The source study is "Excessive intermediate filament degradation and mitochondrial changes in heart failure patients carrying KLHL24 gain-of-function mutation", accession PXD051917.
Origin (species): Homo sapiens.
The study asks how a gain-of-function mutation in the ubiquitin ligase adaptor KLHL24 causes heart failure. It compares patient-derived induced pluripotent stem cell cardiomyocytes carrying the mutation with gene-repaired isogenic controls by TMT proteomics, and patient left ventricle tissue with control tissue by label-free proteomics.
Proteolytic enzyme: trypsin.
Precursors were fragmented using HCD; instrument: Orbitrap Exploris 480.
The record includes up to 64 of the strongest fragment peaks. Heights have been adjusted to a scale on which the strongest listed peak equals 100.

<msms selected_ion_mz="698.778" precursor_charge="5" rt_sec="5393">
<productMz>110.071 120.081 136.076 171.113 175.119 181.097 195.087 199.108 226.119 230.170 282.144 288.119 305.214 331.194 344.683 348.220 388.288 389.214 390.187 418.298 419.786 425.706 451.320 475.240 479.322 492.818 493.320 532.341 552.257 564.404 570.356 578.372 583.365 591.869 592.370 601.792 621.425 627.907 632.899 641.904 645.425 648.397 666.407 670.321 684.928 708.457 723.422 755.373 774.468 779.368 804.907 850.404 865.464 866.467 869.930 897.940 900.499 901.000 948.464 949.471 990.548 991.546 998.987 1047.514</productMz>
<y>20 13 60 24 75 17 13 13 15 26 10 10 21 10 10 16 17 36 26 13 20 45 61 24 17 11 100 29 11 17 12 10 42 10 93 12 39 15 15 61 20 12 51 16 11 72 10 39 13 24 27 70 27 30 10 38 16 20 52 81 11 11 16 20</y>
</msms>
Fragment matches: 175.119 (y1+), 389.214 (y3+), 552.257 (y10++), 601.792 (y11++), 670.321 (y12++), 755.373 (y14++), 804.907 (y15++), 897.940 (y17++), 948.464 (y18++), 998.987 (y19++), 1047.514 (y20++), 419.786 (b2++), 493.320 (b3++), 592.370 (b5++), 641.904 (b6++), 583.365 (b5-H2O++), 632.899 (b6-H2O++), 288.119 (internal TGE), 110.071 (imm H), 120.081 (imm F), 305.214 (intact tag)
Best match: [+304.2071]-K[+304.2071]TFPTVNPTTGEVIGHVAEGDRADVDR
Confidence: 99%
Modifications: a TMTpro tag on the N-terminus and a TMTpro tag on K1 | Calculated mass: 3488.8509 Da | Explained intensity: 41% | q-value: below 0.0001 | Taxon: Homo sapiens | Precursor neutral mass: 3488.854 Da | Residues the ladder does not order: K1-T2, P4-T5, G11-E12, I14-G15, A18-D24, V25-D26
Another precursor seems to contribute: [+304.2071]-INLESEPQEFK[+304.2071]PIGTAHNR, charge 4, m/z 697.89; its peaks: 532.341 (b2+), 645.425 (b3+), 774.468 (b4+), 865.464 (y8+), 990.548 (b6+)